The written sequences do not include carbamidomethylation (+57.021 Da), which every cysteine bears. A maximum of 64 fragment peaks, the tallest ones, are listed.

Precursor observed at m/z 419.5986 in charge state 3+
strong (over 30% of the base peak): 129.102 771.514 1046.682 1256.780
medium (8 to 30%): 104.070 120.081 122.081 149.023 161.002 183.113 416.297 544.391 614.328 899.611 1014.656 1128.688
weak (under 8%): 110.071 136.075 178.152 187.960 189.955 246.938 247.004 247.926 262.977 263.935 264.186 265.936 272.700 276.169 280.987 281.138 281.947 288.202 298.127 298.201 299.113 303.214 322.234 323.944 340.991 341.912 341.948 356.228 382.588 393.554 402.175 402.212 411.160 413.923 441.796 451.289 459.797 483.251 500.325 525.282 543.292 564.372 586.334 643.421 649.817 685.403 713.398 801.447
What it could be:
#1 (pyro)-QVFKGAVKIRK [99%]
Modifications: cyclisation to pyroglutamate on the N-terminus
Chemical formula: C59H101N17O13
Calculated mass: 1255.7765 Da
Precursor error: -2.0 ppm
Matched intensity: 60%
From protein: Squalene synthase (FDFT1, P37268)
Order not shown by the fragments: R10-K11
Fragment assignments: y2 = 303.21 | y3 = 416.30 | y4 = 544.39 | y4^2+ = 272.70 | y5^2+ = 322.23 | y7 = 771.51 | y8 = 899.61 | y9 = 1046.68 | y10^3+ = 382.59 | b5 = 543.29 | b6 = 614.33 | b7 = 713.40 | y1-H2O = 129.10 | y4-NH3^2+ = 264.19 | y8-NH3^2+ = 441.80 | b5-H2O = 525.28 | a2 = 183.11 | a6 = 586.33 | a7 = 685.40 | prec-NH3^3+ = 413.92 | prec = 1256.78 | internal-KGAV = 356.23 | immonium F = 120.08

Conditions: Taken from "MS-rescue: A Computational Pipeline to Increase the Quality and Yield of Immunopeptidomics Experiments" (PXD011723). The sample is from Homo sapiens. No protease was used to prepare these peptides. Instrument: Orbitrap Fusion Lumos.